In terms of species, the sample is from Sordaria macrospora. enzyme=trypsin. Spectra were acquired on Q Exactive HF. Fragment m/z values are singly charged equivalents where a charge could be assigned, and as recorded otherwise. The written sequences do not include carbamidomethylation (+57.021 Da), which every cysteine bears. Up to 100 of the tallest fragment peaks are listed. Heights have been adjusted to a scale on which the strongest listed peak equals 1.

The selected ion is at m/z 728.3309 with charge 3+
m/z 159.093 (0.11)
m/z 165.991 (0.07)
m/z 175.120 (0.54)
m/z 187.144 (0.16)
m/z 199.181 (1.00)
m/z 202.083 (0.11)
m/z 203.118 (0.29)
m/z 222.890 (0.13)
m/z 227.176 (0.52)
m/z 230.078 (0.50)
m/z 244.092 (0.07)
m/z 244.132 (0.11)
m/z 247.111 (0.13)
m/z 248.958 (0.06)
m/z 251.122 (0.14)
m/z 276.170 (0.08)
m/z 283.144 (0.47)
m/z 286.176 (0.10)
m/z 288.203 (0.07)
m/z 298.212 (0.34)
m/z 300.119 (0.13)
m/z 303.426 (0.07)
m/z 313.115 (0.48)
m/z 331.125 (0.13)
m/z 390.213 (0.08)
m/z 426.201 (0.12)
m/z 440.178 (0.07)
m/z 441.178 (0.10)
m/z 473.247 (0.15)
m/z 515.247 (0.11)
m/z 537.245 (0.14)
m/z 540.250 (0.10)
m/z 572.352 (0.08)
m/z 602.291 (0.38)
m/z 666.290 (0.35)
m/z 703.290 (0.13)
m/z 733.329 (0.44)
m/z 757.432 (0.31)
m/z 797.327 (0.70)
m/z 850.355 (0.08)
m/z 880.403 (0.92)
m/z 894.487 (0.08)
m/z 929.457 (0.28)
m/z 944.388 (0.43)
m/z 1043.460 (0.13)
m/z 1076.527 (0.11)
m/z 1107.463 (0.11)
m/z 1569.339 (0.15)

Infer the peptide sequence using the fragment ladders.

The precursor ion at m/z 728.3309 carries charge 3+, so its neutral mass is 2181.971 Da.

With water plus a proton (19.018) as the starting point, the y ladder from the C-terminus reads:
y1 175.120: +156.102 = R
y2 276.170: +101.050 = T
y3 390.213: +114.043 = N
y4 537.245: +147.032 = M(+15.99)
y5 666.290: +129.045 = E
y6 797.327: +131.037 = M
y7 944.388: +147.061 = F
y8 1107.463: +163.075 = Y
MH+ minus the last y ion: 1075.52 = a gap (residues unknown)

Start at 1.007 (a proton) and follow the b series from the N-terminus:
b2 227.176: +226.169 = maybe L/I + L/I
b(n) 929.457: +702.281 = a gap (residues unknown)
b(n) 1076.527: +147.070 = F

Reading, N- to C-terminus: {226.169}{702.281}FYFMEM[Oxidation]NTR (unresolved stretches are given as masses).

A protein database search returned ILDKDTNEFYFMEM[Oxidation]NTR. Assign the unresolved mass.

The gap of 226.169 is IL, calculated 226.168.
The gap of 702.281 is DKDTNE, calculated 702.282.
Peptide mass: 2181.971 Da (calculated).

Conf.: 99%
Peaks accounted for: 175.120 y1, 199.181 a2, 227.176 b2, 276.170 y2, 313.115 int. DTN-H2O, 331.125 int. DTN, 390.213 y3, 473.247 y4-CH4SO, 537.245 y4, 602.291 y5-CH4SO, 666.290 y5, 733.329 y6-CH4SO, 797.327 y6, 880.403 y7-CH4SO, 929.457 b8, 944.388 y7, 1043.460 y8-CH4SO, 1076.527 b9, 1107.463 y8